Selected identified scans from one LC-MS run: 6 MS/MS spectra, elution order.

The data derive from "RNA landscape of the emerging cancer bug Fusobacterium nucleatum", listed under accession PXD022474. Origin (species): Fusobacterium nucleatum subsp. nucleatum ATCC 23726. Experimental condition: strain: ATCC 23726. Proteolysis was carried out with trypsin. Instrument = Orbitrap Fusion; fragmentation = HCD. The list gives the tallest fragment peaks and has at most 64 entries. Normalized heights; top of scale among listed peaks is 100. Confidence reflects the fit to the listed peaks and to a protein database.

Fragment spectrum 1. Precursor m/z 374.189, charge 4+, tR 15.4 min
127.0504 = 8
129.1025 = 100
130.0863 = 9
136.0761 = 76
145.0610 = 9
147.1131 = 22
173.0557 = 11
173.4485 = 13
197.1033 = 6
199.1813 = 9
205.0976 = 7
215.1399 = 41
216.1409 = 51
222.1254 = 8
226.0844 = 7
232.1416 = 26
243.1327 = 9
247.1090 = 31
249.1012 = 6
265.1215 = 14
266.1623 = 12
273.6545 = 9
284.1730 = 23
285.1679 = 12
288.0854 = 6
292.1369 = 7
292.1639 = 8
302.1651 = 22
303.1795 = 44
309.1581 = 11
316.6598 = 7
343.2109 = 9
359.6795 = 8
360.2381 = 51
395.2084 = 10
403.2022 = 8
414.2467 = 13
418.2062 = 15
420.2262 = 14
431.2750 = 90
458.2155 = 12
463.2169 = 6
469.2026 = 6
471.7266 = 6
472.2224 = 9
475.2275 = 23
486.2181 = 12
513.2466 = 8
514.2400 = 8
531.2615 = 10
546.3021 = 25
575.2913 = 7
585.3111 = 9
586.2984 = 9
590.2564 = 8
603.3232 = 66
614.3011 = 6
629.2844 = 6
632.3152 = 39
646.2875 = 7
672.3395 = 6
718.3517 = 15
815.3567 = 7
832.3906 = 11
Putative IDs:
1. LEYKQNN(deam)GDAGRK - 0.99
Assigned peaks:
127.0504 = 8 [?]
129.1025 = 100 [y1-H2O]
130.0863 = 9 [y1-NH3]
136.0761 = 76 [imm Y]
145.0610 = 9 [internal N(deam)G-CO]
147.1131 = 22 [y1]
173.0557 = 11 [internal N(deam)G]
173.4485 = 13 [?]
197.1033 = 6 [?]
199.1813 = 9 [?]
205.0976 = 7 [?]
215.1399 = 41 [a2]
216.1409 = 51 [y4^2]
222.1254 = 8 [?]
226.0844 = 7 [?]
232.1416 = 26 [?]
243.1327 = 9 [b2]
247.1090 = 31 [?]
249.1012 = 6 [?]
265.1215 = 14 [?]
266.1623 = 12 [?]
273.6545 = 9 [y5^2]
284.1730 = 23 [?]
285.1679 = 12 [internal AGR]
288.0854 = 6 [internal N(deam)GD]
292.1369 = 7 [?]
292.1639 = 8 [?]
302.1651 = 22 [y6^2]
303.1795 = 44 [?]
309.1581 = 11 [?]
316.6598 = 7 [?]
343.2109 = 9 [y3-NH3]
359.6795 = 8 [y7^2]
360.2381 = 51 [y3]
395.2084 = 10 [?]
403.2022 = 8 [?]
414.2467 = 13 [y4-NH3]
418.2062 = 15 [?]
420.2262 = 14 [internal YKQ]
431.2750 = 90 [y4]
458.2155 = 12 [?]
463.2169 = 6 [?]
469.2026 = 6 [?]
471.7266 = 6 [y9-H2O^2]
472.2224 = 9 [y9-NH3^2]
475.2275 = 23 [?]
486.2181 = 12 [?]
513.2466 = 8 [?]
514.2400 = 8 [?]
531.2615 = 10 [?]
546.3021 = 25 [y5]
575.2913 = 7 [?]
585.3111 = 9 [y6-H2O]
586.2984 = 9 [y6-NH3]
590.2564 = 8 [?]
603.3232 = 66 [y6]
614.3011 = 6 [?]
629.2844 = 6 [?]
632.3152 = 39 [?]
646.2875 = 7 [?]
672.3395 = 6 [?]
718.3517 = 15 [y7]
815.3567 = 7 [?]
832.3906 = 11 [y8]

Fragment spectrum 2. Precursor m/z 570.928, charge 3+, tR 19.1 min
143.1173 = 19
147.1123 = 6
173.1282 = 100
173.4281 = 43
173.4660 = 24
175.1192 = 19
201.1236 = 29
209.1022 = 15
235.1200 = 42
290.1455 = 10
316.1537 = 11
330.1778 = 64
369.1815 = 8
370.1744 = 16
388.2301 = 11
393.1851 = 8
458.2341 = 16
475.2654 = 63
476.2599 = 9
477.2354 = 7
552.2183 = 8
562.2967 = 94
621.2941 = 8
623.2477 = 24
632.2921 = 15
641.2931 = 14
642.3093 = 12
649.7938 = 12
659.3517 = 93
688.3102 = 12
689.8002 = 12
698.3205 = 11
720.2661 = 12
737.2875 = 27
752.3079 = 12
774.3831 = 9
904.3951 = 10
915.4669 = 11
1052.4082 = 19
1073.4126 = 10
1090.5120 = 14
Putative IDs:
1. SLDPHASNDN(deam)PSSNVR - 0.85
2. SLDPHASN(deam)DNPSSNVR - 0.15
The site of the modification is ambiguous.
Assigned peaks (first sequence):
143.1173 = 19 [?]
147.1123 = 6 [?]
173.1282 = 100 [a2]
173.4281 = 43 [?]
173.4660 = 24 [?]
175.1192 = 19 [y1]
201.1236 = 29 [b2]
209.1022 = 15 [internal HA]
235.1200 = 42 [internal PH]
290.1455 = 10 [?]
316.1537 = 11 [b3]
330.1778 = 64 [y6^2]
369.1815 = 8 [?]
370.1744 = 16 [?]
388.2301 = 11 [y3]
393.1851 = 8 [?]
458.2341 = 16 [y4-NH3]
475.2654 = 63 [y4]
476.2599 = 9 [?]
477.2354 = 7 [?]
552.2183 = 8 [?]
562.2967 = 94 [y5]
621.2941 = 8 [b6]
623.2477 = 24 [?]
632.2921 = 15 [?]
641.2931 = 14 [?]
642.3093 = 12 [?]
649.7938 = 12 [y12^2]
659.3517 = 93 [y6]
688.3102 = 12 [?]
689.8002 = 12 [y13-NH3^2]
698.3205 = 11 [y13^2]
720.2661 = 12 [?]
737.2875 = 27 [?]
752.3079 = 12 [?]
774.3831 = 9 [y7]
904.3951 = 10 [?]
915.4669 = 11 [?]
1052.4082 = 19 [?]
1073.4126 = 10 [?]
1090.5120 = 14 [?]

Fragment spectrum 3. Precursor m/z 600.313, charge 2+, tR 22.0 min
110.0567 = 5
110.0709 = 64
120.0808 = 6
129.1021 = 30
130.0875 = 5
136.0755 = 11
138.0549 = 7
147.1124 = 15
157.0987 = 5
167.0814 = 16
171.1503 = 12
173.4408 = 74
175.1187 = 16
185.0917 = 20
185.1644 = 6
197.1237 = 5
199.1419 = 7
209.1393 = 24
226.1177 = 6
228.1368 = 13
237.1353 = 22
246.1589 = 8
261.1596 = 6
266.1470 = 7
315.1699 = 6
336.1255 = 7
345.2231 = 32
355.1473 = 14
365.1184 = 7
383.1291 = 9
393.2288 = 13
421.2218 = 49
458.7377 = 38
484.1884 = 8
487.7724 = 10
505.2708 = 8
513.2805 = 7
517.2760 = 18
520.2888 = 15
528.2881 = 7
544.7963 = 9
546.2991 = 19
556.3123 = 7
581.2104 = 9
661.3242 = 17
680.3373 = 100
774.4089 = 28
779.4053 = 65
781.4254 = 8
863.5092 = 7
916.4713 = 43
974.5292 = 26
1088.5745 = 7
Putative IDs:
1. (+26)-ASVHVYGDVAR - 0.85
Assigned peaks:
110.0567 = 5 [?]
110.0709 = 64 [imm H]
120.0808 = 6 [?]
129.1021 = 30 [?]
130.0875 = 5 [?]
136.0755 = 11 [imm Y]
138.0549 = 7 [?]
147.1124 = 15 [?]
157.0987 = 5 [a2]
167.0814 = 16 [b2-H2O]
171.1503 = 12 [?]
173.4408 = 74 [?]
175.1187 = 16 [y1]
185.0917 = 20 [b2]
185.1644 = 6 [?]
197.1237 = 5 [?]
199.1419 = 7 [?]
209.1393 = 24 [internal VH-CO]
226.1177 = 6 [?]
228.1368 = 13 [?]
237.1353 = 22 [internal VH]
246.1589 = 8 [y2]
261.1596 = 6 [?]
266.1470 = 7 [b3-H2O]
315.1699 = 6 [?]
336.1255 = 7 [?]
345.2231 = 32 [y3]
355.1473 = 14 [?]
365.1184 = 7 [?]
383.1291 = 9 [?]
393.2288 = 13 [?]
421.2218 = 49 [b4]
458.7377 = 38 [y8^2]
484.1884 = 8 [?]
487.7724 = 10 [?]
505.2708 = 8 [?]
513.2805 = 7 [?]
517.2760 = 18 [y5]
520.2888 = 15 [b5]
528.2881 = 7 [?]
544.7963 = 9 [?]
546.2991 = 19 [?]
556.3123 = 7 [?]
581.2104 = 9 [?]
661.3242 = 17 [?]
680.3373 = 100 [y6]
774.4089 = 28 [?]
779.4053 = 65 [y7]
781.4254 = 8 [?]
863.5092 = 7 [?]
916.4713 = 43 [y8]
974.5292 = 26 [?]
1088.5745 = 7 [?]

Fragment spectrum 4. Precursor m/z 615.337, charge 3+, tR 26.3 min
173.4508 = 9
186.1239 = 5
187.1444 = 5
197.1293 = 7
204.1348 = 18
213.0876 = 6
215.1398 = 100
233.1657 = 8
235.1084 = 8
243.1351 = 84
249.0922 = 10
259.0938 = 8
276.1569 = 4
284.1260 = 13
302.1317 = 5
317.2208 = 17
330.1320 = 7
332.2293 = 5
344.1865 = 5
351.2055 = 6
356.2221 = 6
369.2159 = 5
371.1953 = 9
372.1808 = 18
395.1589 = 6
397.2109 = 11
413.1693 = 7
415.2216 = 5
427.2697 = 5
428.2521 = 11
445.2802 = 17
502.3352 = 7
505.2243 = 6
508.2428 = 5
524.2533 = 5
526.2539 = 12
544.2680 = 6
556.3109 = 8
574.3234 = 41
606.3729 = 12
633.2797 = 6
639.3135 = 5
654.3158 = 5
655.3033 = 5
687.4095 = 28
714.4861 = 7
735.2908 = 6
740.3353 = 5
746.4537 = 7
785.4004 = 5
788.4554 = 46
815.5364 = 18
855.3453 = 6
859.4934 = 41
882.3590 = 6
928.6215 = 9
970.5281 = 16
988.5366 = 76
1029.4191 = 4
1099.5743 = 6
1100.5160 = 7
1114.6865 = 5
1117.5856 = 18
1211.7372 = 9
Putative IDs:
1. M(ox)TAQGQPN(deam)AITVLAVGKK - 0.85
Assigned peaks:
173.4508 = 9 [?]
186.1239 = 5 [?]
187.1444 = 5 [?]
197.1293 = 7 [?]
204.1348 = 18 [?]
213.0876 = 6 [?]
215.1398 = 100 [?]
233.1657 = 8 [?]
235.1084 = 8 [?]
243.1351 = 84 [?]
249.0922 = 10 [b2]
259.0938 = 8 [?]
276.1569 = 4 [?]
284.1260 = 13 [?]
302.1317 = 5 [?]
317.2208 = 17 [?]
330.1320 = 7 [?]
332.2293 = 5 [y3]
344.1865 = 5 [?]
351.2055 = 6 [?]
356.2221 = 6 [?]
369.2159 = 5 [?]
371.1953 = 9 [?]
372.1808 = 18 [?]
395.1589 = 6 [?]
397.2109 = 11 [?]
413.1693 = 7 [?]
415.2216 = 5 [?]
427.2697 = 5 [?]
428.2521 = 11 [?]
445.2802 = 17 [?]
502.3352 = 7 [y5]
505.2243 = 6 [?]
508.2428 = 5 [?]
524.2533 = 5 [?]
526.2539 = 12 [?]
544.2680 = 6 [?]
556.3109 = 8 [?]
574.3234 = 41 [?]
606.3729 = 12 [y12^2]
633.2797 = 6 [?]
639.3135 = 5 [?]
654.3158 = 5 [?]
655.3033 = 5 [?]
687.4095 = 28 [?]
714.4861 = 7 [y7]
735.2908 = 6 [?]
740.3353 = 5 [?]
746.4537 = 7 [?]
785.4004 = 5 [?]
788.4554 = 46 [?]
815.5364 = 18 [y8]
855.3453 = 6 [?]
859.4934 = 41 [?]
882.3590 = 6 [?]
928.6215 = 9 [y9]
970.5281 = 16 [?]
988.5366 = 76 [?]
1029.4191 = 4 [?]
1099.5743 = 6 [?]
1100.5160 = 7 [?]
1114.6865 = 5 [y11]
1117.5856 = 18 [?]
1211.7372 = 9 [y12]

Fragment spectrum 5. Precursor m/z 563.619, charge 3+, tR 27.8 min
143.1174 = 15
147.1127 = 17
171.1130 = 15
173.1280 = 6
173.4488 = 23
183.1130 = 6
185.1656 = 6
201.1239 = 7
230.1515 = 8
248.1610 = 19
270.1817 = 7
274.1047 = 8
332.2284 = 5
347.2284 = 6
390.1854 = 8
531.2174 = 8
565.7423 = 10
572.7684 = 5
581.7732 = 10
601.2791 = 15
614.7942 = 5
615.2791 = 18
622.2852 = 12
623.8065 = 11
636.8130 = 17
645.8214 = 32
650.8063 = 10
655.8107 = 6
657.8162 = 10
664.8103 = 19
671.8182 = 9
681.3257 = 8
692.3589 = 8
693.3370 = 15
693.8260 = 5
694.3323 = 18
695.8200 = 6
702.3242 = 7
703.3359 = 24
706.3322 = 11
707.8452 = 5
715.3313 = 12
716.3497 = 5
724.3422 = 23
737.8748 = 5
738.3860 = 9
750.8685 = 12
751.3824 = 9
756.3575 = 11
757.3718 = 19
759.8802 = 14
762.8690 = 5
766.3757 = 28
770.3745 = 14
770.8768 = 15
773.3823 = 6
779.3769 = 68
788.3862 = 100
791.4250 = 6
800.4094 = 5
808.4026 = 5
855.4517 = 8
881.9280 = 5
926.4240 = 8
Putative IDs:
1. IGIDGSKLEYEVVTK with a calcium ion in place of two protons (+37.947 Da); the site is not settled - 0.90
Assigned peaks:
143.1174 = 15 [a2]
147.1127 = 17 [y1]
171.1130 = 15 [b2]
173.1280 = 6 [internal VT-CO]
173.4488 = 23 [?]
183.1130 = 6 [internal VT-H2O]
185.1656 = 6 [?]
201.1239 = 7 [internal VT]
230.1515 = 8 [y2-H2O]
248.1610 = 19 [y2]
270.1817 = 7 [?]
274.1047 = 8 [?]
332.2284 = 5 [?]
347.2284 = 6 [y3]
390.1854 = 8 [?]
531.2174 = 8 [?]
565.7423 = 10 [?]
572.7684 = 5 [?]
581.7732 = 10 [?]
601.2791 = 15 [?]
614.7942 = 5 [?]
615.2791 = 18 [?]
622.2852 = 12 [b11^2]
623.8065 = 11 [?]
636.8130 = 17 [y11-H2O^2]
645.8214 = 32 [y11^2]
650.8063 = 10 [?]
655.8107 = 6 [?]
657.8162 = 10 [?]
664.8103 = 19 [?]
671.8182 = 9 [b12^2]
681.3257 = 8 [?]
692.3589 = 8 [?]
693.3370 = 15 [?]
693.8260 = 5 [?]
694.3323 = 18 [y12-H2O^2]
695.8200 = 6 [?]
702.3242 = 7 [?]
703.3359 = 24 [y12^2]
706.3322 = 11 [?]
707.8452 = 5 [?]
715.3313 = 12 [?]
716.3497 = 5 [?]
724.3422 = 23 [?]
737.8748 = 5 [?]
738.3860 = 9 [?]
750.8685 = 12 [y13-H2O^2]
751.3824 = 9 [?]
756.3575 = 11 [?]
757.3718 = 19 [?]
759.8802 = 14 [y13^2]
762.8690 = 5 [b14-H2O^2]
766.3757 = 28 [?]
770.3745 = 14 [?]
770.8768 = 15 [?]
773.3823 = 6 [?]
779.3769 = 68 [y14-H2O^2]
788.3862 = 100 [y14^2]
791.4250 = 6 [?]
800.4094 = 5 [?]
808.4026 = 5 [?]
855.4517 = 8 [?]
881.9280 = 5 [?]
926.4240 = 8 [?]

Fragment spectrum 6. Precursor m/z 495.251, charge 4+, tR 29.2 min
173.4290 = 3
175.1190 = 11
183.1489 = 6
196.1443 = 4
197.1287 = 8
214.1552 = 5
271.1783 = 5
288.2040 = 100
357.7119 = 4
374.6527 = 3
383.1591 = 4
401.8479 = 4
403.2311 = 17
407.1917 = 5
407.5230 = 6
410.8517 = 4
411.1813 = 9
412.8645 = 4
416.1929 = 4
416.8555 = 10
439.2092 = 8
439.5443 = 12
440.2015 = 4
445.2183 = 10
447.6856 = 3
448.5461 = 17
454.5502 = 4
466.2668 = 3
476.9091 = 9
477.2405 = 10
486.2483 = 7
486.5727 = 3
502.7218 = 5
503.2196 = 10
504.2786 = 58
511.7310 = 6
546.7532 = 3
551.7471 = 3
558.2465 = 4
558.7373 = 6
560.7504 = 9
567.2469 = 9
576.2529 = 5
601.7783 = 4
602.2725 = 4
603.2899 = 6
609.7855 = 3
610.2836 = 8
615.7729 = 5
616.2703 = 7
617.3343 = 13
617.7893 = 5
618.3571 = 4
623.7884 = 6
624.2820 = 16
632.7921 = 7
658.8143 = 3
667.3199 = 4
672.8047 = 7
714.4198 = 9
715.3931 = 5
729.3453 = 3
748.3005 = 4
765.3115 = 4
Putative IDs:
1. QLLEQDEKELPITDLR + a calcium ion in place of two protons (+37.947 Da) (site open) - 0.90
Assigned peaks:
173.4290 = 3 [?]
175.1190 = 11 [y1]
183.1489 = 6 [?]
196.1443 = 4 [?]
197.1287 = 8 [?]
214.1552 = 5 [a2]
271.1783 = 5 [y2-NH3]
288.2040 = 100 [y2]
357.7119 = 4 [y6^2]
374.6527 = 3 [?]
383.1591 = 4 [?]
401.8479 = 4 [?]
403.2311 = 17 [y3]
407.1917 = 5 [?]
407.5230 = 6 [?]
410.8517 = 4 [?]
411.1813 = 9 [?]
412.8645 = 4 [?]
416.1929 = 4 [?]
416.8555 = 10 [?]
439.2092 = 8 [?]
439.5443 = 12 [?]
440.2015 = 4 [?]
445.2183 = 10 [?]
447.6856 = 3 [?]
448.5461 = 17 [?]
454.5502 = 4 [?]
466.2668 = 3 [?]
476.9091 = 9 [?]
477.2405 = 10 [?]
486.2483 = 7 [?]
486.5727 = 3 [?]
502.7218 = 5 [b8-H2O^2]
503.2196 = 10 [b8-NH3^2]
504.2786 = 58 [y4]
511.7310 = 6 [b8^2]
546.7532 = 3 [?]
551.7471 = 3 [?]
558.2465 = 4 [?]
558.7373 = 6 [?]
560.7504 = 9 [?]
567.2469 = 9 [b9-H2O^2]
576.2529 = 5 [b9^2]
601.7783 = 4 [?]
602.2725 = 4 [?]
603.2899 = 6 [?]
609.7855 = 3 [?]
610.2836 = 8 [?]
615.7729 = 5 [?]
616.2703 = 7 [?]
617.3343 = 13 [?]
617.7893 = 5 [?]
618.3571 = 4 [?]
623.7884 = 6 [b10-H2O^2]
624.2820 = 16 [b10-NH3^2]
632.7921 = 7 [b10^2]
658.8143 = 3 [?]
667.3199 = 4 [?]
672.8047 = 7 [b11-NH3^2]
714.4198 = 9 [y6]
715.3931 = 5 [?]
729.3453 = 3 [b12-NH3^2]
748.3005 = 4 [?]
765.3115 = 4 [b6]